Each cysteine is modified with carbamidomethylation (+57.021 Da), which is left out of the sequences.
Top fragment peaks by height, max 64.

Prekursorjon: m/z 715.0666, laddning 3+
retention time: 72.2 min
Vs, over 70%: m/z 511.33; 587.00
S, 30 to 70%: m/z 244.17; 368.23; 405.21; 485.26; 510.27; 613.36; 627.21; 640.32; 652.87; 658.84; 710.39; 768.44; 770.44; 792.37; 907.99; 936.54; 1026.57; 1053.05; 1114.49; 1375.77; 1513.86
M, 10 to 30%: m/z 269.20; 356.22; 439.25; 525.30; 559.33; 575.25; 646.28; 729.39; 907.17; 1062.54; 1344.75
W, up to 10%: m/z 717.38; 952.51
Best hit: KSIGPFAVPEVIHWAPGLPK [good]
Formula: C104H159N25O24; Monoisotopic mass: 2142.1990 Da; Precursor error: -9.8 ppm; Cleavages seen: 4 of 19; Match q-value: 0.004; Species: Chlamydomonas reinhardtii; Observed mass: 2142.178 Da
Fragment matches:
ion	m/z
y5	511.33
y10++	559.33
y7	768.44
b10	1026.57
b13	1375.77
y14	1513.86

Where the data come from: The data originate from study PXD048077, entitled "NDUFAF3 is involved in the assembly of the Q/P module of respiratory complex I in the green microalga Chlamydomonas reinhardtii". The sample derives from Chlamydomonas reinhardtii. The sample: material: purified mitochondria; extract: immunoprecipitation eluate. Digestion of the proteins employed trypsin. The spectra were recorded on Q Exactive.